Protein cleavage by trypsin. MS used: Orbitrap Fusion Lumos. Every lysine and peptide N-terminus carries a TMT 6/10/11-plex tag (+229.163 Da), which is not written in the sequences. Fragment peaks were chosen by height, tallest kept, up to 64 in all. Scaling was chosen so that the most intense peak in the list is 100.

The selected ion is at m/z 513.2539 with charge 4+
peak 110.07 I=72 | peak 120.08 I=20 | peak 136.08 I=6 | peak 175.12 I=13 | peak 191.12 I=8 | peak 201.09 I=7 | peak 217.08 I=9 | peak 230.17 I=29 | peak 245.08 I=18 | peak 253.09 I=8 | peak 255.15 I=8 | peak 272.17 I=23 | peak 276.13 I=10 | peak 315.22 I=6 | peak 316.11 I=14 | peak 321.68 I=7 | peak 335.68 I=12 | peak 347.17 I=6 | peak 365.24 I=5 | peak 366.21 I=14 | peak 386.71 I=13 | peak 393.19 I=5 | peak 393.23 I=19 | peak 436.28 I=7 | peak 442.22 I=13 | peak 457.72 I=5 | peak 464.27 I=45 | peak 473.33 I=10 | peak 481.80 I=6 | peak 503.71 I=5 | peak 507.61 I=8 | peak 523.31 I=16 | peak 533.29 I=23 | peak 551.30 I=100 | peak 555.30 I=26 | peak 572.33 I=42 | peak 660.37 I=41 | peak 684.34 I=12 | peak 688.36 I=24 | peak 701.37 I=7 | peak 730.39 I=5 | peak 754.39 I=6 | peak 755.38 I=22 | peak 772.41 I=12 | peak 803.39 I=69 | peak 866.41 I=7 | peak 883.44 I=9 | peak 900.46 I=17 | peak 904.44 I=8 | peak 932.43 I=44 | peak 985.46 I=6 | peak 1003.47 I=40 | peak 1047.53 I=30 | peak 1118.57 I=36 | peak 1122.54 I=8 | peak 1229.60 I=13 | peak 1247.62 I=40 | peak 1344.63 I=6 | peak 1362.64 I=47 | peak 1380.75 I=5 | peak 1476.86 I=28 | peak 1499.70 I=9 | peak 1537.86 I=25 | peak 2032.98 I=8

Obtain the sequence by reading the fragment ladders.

Precursor m/z = 513.2539, charge = 4+, neutral mass = 2048.986 Da.

Here is the y series, read from the C-terminus and starting from water plus a proton (19.018):
y1 175.12: +156.10 = R
y2 272.17: +97.05 = P
y 572.33: +300.16 = a gap, not read here
y 701.37: +129.04 = E
y 772.41: +71.04 = A
y 900.46: +128.05 = Q
y 1047.53: +147.07 = F
y 1118.57: +71.04 = A
y 1247.62: +129.05 = E
y 1362.64: +115.02 = D
y 1499.70: +137.06 = H
How far from the last y ion to MH+? 550.29 = a gap, not read here

b ions, from the N-terminus, starting at a proton (1.007):
b1 393.23: +392.22 = Y with the terminal +229.16
b2 464.27: +71.04 = A
b3 551.30: +87.03 = S
b4 688.36: +137.06 = H
b5 803.39: +115.03 = D
b6 932.43: +129.04 = E
b7 1003.47: +71.04 = A

What the steps support is YASHDEAFQAE[gap 300.16]PR; they leave the rest open.

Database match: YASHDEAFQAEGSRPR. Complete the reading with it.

Gap 300.16 -> GSR (300.155)
Whole peptide: calculated 2048.987 Da, measured 2048.986.

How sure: confident
Peaks accounted for:
- 551.30: b3
- 110.07: imm. H
- 803.39: b5
- 1362.64: y12
- 464.27: b2
- 932.43: b6
- 572.33: y5
- 660.37: a4
- 1247.62: y11
- 1003.47: b7
- 1118.57: y10
- 1047.53: y9
- 230.17: cleaved tag
- 555.30: y5-NH3
- 688.36: b4
- 533.29: b3-H2O
- 272.17: y2
- 755.38: y7-NH3
- 120.08: imm. F
- 393.23: b1
- 245.08: internal-DE
- 900.46: y8
- 523.31: a3
- 316.11: internal-DEA
- 386.71: y7 2+
- 175.12: y1
- 1229.60: y11-H2O
- 442.22: y8-NH3 2+
- 684.34: y6-NH3
- 335.68: b4-H2O 2+
- 772.41: y7
- 276.13: internal-FQ
- 883.44: y8-NH3
- 217.08: internal-DE-CO
- 1499.70: y13
- 255.15: y2-NH3
- 253.09: internal-HD
- 904.44: a6
- 701.37: y6
- 201.09: internal-EA
- 436.28: a2
- 985.46: b7-H2O
- 136.08: imm. Y
- 1344.63: y12-H2O
- 347.17: internal-AFQ
- 457.72: b6-H2O 2+
- 365.24: a1
- 393.19: b5-H2O 2+